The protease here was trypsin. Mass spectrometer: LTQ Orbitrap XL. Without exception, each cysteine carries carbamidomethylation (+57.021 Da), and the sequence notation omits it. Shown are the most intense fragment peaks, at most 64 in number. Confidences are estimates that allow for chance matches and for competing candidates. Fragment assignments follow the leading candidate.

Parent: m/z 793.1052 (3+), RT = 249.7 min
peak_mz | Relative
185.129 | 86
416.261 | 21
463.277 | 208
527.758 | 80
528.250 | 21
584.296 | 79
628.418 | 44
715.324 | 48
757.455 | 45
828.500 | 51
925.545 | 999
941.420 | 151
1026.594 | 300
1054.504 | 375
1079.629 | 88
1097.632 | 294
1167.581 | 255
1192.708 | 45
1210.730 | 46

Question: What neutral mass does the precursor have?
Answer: 2376.294 Da, where the mass equals 3 times (m/z − 1.00728).

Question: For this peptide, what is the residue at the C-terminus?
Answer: R, that is, arginine.

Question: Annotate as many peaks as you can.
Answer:
416.261	y4
628.418	y6 +VL
757.455	y7 +E
828.500	y8 +A
925.545	y9 +P
463.277	y9(2+)
1026.594	y10 +T
1097.632	y11 +A
185.129	b2 +AL
715.324	b7
941.420	b9 +PE
1054.504	b10 +L
1167.581	b11 +L
1079.629	y11-H2O
1192.708	y12-H2O

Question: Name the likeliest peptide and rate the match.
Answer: ALGQETDPELLLATPAEVLAVAR
How sure: firm